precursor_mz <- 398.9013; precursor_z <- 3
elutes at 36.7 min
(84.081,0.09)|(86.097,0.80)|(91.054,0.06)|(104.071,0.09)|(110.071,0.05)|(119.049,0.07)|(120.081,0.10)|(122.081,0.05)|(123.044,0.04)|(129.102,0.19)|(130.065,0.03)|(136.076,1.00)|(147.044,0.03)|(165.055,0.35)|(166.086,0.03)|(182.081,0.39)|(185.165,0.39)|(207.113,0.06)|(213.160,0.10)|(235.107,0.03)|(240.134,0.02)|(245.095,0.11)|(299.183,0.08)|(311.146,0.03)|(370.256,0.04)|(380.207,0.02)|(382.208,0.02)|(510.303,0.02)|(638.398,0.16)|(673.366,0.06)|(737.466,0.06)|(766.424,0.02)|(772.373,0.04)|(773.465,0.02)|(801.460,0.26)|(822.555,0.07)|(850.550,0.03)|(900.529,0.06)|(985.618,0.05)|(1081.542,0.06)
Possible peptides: {"IVKKPGNIYY": "90%"}
Modifications: none | Theoretical neutral mass: 1193.6808 Da | Bonds covered: 4 of 9 | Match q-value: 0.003 | Protein: Uncharacterized protein C1orf50 (C1orf50, Q9BV19) | Position in protein: 112-121 | Taxon: Homo sapiens | Order not shown by the fragments: I1-V2, K3-N7
Peak annotations: 136.076 [immonium Y] | 86.097 [immonium L/I] | 185.165 [a2] | 182.081 [y1] | 213.160 [b2] | 84.081 [immonium K-NH3] | 822.555 [a8] | 737.466 [b7] | 850.550 [b8] | 382.208 [internal PGNI]

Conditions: The study covers Homo sapiens and Human immunodeficiency virus 1. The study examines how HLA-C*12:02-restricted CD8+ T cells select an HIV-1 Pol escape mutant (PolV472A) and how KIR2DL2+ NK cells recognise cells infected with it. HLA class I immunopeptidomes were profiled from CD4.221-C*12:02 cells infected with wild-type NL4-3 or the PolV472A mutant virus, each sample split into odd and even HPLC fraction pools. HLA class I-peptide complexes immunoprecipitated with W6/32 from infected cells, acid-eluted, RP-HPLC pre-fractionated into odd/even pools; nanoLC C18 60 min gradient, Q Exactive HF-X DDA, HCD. There was no protease digestion in this experiment.